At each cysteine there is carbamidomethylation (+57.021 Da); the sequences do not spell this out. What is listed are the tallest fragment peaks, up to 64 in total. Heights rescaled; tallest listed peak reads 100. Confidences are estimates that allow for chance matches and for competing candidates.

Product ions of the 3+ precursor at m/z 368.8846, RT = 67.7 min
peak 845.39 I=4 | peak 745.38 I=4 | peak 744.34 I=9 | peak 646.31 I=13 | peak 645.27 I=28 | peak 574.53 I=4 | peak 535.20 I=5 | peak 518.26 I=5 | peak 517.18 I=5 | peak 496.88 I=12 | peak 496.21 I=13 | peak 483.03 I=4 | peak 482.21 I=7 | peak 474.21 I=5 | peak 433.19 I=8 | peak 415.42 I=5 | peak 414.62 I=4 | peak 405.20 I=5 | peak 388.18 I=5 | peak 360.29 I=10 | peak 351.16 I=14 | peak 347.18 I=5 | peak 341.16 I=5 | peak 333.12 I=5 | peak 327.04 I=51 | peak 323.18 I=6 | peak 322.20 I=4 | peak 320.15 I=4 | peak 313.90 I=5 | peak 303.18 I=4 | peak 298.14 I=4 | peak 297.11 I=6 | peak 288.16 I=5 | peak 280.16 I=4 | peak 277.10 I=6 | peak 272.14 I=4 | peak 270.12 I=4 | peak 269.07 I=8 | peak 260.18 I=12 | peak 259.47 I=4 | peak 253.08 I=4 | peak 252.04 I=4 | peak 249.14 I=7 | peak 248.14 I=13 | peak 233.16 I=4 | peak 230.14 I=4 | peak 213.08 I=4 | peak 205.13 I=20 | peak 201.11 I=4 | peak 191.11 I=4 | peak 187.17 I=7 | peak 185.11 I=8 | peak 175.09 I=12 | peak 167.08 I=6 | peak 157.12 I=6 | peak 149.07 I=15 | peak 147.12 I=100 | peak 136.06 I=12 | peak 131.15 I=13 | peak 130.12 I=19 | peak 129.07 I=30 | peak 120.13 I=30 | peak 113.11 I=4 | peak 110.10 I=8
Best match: MKSGLEKAIK (confidence 0.95)
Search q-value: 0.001
Residues the ladder does not order: M1-S3, E6-I9
Peaks accounted for:
y1 147.12
y1-H2O 129.07
y6++ 351.16
y2 or b2 260.18
b3 347.18
b5 517.18

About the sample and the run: The sample derives from Mus musculus. Protease for the digest: trypsin. Fragmentation was carried out by HCD, with Orbitrap Fusion Lumos as the instrument. Fragment tolerance: 0.5 m/z.